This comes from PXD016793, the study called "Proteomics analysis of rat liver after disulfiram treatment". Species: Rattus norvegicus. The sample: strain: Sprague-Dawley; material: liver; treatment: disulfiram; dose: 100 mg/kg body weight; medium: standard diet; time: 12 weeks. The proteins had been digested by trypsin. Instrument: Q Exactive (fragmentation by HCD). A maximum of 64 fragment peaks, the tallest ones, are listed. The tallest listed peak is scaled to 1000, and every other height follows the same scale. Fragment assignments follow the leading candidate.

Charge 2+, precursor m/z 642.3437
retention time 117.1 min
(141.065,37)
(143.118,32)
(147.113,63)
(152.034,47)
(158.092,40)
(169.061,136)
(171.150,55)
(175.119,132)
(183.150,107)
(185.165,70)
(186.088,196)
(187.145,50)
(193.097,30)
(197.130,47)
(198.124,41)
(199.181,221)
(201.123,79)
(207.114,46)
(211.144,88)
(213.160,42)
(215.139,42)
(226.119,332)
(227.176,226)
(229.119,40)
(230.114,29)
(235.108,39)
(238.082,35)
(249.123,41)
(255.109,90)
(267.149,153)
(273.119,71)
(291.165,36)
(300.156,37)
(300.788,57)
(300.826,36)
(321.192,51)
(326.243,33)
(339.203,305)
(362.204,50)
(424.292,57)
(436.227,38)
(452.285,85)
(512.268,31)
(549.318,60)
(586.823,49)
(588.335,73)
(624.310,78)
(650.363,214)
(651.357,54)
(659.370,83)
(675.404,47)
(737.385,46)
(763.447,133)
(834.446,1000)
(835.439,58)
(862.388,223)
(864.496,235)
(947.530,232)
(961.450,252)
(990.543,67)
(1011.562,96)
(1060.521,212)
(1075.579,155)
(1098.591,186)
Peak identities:
| m/z | ion |
|---|---|
| 175.119 | y1 |
| 436.227 | y3 |
| 549.318 | y4 |
| 650.363 | y5 |
| 763.447 | y6 |
| 864.496 | y7 |
| 1011.562 | y8 |
| 1098.591 | y9 |
| 186.088 | b2 |
| 273.119 | b3 |
| 169.061 | b2-17 |
| 255.109 | b3-18 |
| 158.092 | a2 |
Suggested sequence: GQSFTITLNFR
Conf.: 99%
Also possible: none
PTMs: none; Molecular formula: C58H90N16O17; Theoretical neutral mass: 1282.6670 Da; Bond coverage: 8 of 10; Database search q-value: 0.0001; Taxon: Rattus norvegicus